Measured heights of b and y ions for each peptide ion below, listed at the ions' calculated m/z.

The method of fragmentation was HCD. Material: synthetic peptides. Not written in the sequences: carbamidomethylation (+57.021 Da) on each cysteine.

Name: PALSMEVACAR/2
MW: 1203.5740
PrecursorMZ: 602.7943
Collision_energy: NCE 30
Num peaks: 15
169.097 74 b2
175.119 9 y1
246.156 2 y2
282.181 29 b3
369.213 14 b4
406.187 6 y3
477.224 24 y4
500.254 3 b5
576.292 27 y5
629.296 6 b6
705.335 44 y6
836.375 41 y7
923.407 100 y8
1036.491 64 y9
1107.529 29 y10

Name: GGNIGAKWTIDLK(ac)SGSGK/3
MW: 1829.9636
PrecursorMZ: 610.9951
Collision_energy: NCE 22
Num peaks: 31
147.113 2 y1
204.134 2 y2
229.093 13 b3
303.166 3 y6^2
342.177 11 b4
348.188 6 y4
359.708 8 y7^2
417.222 12 y8^2
435.220 20 y5
443.233 6 b9^2
473.764 6 y9^2
499.775 4 b10^2
557.288 10 b11^2
605.325 38 y6
613.830 4 b12^2
681.375 6 y12^2
698.883 5 b13^2
716.893 6 y13^2
718.409 10 y7
742.399 2 b14^2
745.404 100 y14^2
784.410 1 b8
801.946 12 y15^2
833.436 39 y8
858.968 2 y16^2
885.458 13 b9
946.520 6 y9
998.542 7 b10
1047.568 2 y10
1113.569 6 b11
1226.653 1 b12

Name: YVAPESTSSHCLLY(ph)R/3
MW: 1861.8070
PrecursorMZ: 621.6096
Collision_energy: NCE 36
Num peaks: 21
175.119 26 y1
263.139 100 b2
334.176 9 b3
418.149 23 y2
471.207 23 y6^2
514.723 10 y7^2
531.233 31 y3
558.239 8 y8^2
608.763 20 y9^2
644.317 36 y4
652.279 64 y10^2
716.800 30 y11^2
765.326 86 y12^2
800.845 34 y13^2
804.347 50 y5
941.406 34 y6
1028.438 27 y7
1115.470 33 y8
1216.518 15 y9
1303.550 17 y10
1432.593 3 y11

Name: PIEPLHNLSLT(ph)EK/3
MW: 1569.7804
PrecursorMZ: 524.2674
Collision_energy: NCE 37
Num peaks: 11
147.113 77 y1
211.144 100 b2
276.155 20 y2
340.187 71 b3
344.195 40 b6^2
401.216 46 b7^2
437.239 29 b4
457.758 11 b8^2
501.274 12 b9^2
550.324 47 b5
687.382 29 b6

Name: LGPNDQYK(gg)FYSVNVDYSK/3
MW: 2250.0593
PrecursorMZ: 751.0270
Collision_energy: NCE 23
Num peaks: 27
147.113 13 y1
171.113 7 b2
234.145 7 y2
397.208 9 y3
497.235 8 b5
512.235 16 y4
515.751 9 b8^2
537.759 11 y9^2
589.285 11 b9^2
611.304 25 y5
625.294 14 b6
670.817 11 b10^2
714.333 18 b11^2
725.346 52 y6
732.362 42 y11^2
788.357 17 b7
824.415 44 y7
877.923 10 y13^2
911.447 100 y8
935.436 9 y14^2
1009.468 7 b16^2
1030.495 16 b8
1040.984 14 y16^2
1069.495 26 y17^2
1074.510 54 y9
1177.564 14 b9
1221.579 30 y10

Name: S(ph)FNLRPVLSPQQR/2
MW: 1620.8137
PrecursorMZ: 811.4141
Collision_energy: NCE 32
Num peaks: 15
175.119 11 y1
303.178 1 y2
462.767 1 y8^2
528.289 6 y4
540.817 6 y9^2
597.359 8 y10^2
615.321 6 y5
654.381 11 y11^2
698.302 4 b5
727.915 100 y12^2
728.405 61 y6
827.473 2 y7
924.526 50 y8
1007.507 1 b8
1094.539 1 b9

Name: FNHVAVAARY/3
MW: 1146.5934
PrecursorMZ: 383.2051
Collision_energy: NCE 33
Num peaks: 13
182.081 13 y1
200.092 1 b3^2
290.166 6 y5^2
338.182 7 y2
399.178 62 b3
409.219 35 y3
443.748 2 y8^2
480.257 100 y4
498.246 17 b4
569.283 20 b5
579.325 26 y5
650.362 24 y6
749.430 12 y7